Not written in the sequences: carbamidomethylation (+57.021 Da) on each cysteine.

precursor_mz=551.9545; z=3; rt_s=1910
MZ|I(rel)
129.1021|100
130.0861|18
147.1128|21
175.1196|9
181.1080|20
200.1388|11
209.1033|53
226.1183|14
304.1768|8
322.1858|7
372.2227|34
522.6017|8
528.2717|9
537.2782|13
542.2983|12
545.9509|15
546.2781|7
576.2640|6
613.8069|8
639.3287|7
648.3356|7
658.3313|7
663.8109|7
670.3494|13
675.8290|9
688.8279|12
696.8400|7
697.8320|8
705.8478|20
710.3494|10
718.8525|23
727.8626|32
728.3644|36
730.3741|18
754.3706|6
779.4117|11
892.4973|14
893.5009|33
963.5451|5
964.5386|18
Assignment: AKDLGTGKEQNITIK, carrying a calcium ion in place of two protons (+37.947 Da) at an undetermined site
How sure: 0.40
Other contenders: none in contention
Measured neutral mass: 1652.842 Da
Assigned peaks: y(1)-H2O (129.1021) | y(1)-NH3 (130.0861) | y(1) (147.1128) | b(2) (200.1388) | y(14)^3 (528.2717) | prec-H2O^3 (545.9509) | prec-NH3^3 (546.2781) | y(11)^2 (613.8069) | y(12)^2 (670.3494) | b(13)-H2O^2 (688.8279) | b(13)^2 (697.8320) | y(13)-H2O^2 (718.8525) | y(13)^2 (727.8626) | y(13)^2 iso1 (728.3644) | b(14)^2 (754.3706)

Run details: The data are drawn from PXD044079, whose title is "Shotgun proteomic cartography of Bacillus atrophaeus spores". Sample species: Bacillus atrophaeus ATCC 9372. Sample conditions: strain: ATCC 9372; material: spores; extract: SDS-PAGE single band, trypsin digest. Digestion: trypsin. Which instrument? Q Exactive HF.